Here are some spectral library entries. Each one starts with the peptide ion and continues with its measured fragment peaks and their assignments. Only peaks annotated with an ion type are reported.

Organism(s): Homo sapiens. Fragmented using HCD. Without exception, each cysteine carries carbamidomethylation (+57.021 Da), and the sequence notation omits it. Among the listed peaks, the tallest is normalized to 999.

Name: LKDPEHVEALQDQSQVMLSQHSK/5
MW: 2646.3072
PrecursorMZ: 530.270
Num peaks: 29
110.072 135 imm H
129.103 407 y1-H2O
216.099 326 internal QS
234.146 106 y2
242.187 116 b2
244.093 160 internal QD
315.168 54 internal SQV
350.194 64 y6++
357.213 187 b3
371.203 150 y3
415.715 136 y7++
465.248 200 y8++
474.744 135 b8++
499.265 41 y4
510.263 999 b9++
520.273 148 y9-H2O++
566.805 685 b10++
572.794 266 y10++
586.297 478 y5
627.819 58 y11-H2O++
628.315 136 y11-NH3++
630.836 224 b11++
663.313 66 internal PEHVEA
679.837 57 b12-NH3++
688.344 150 b12++
688.850 212 b12++ isotope
699.379 387 y6
830.420 438 y7
929.495 173 y8
Conf.: 99%

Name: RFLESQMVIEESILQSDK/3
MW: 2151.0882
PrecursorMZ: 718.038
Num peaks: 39
120.081 452 imm F
129.103 290 y1-H2O
130.086 71 y1-NH3
147.113 180 y1
215.139 79 internal LE-CO
216.099 61 internal SQ
233.166 97 internal FL-CO
242.152 56 internal LQ
243.134 229 internal LE
259.093 62 internal EE
261.161 73 internal FL
262.140 52 y2
349.172 299 y3
372.189 74 b6-H2O++
446.721 155 b7++
459.217 101 y4-H2O
460.207 167 y4-NH3
477.229 336 y4
496.257 157 b8++
546.306 237 b4
590.317 582 y5
615.324 49 b5-H2O
633.341 60 b5
703.399 91 y6
761.392 854 b6
790.438 354 y7
864.435 288 a7
892.439 999 b7
893.956 75 b15-NH3++
919.471 421 y8
963.507 255 a8
991.505 869 b8
1030.501 87 y9-H2O
1048.512 648 y9
1104.591 263 b9
1161.601 444 y10
1260.653 66 y11
1261.656 75 y11 isotope
1431.705 75 b12-H2O
Conf.: 99%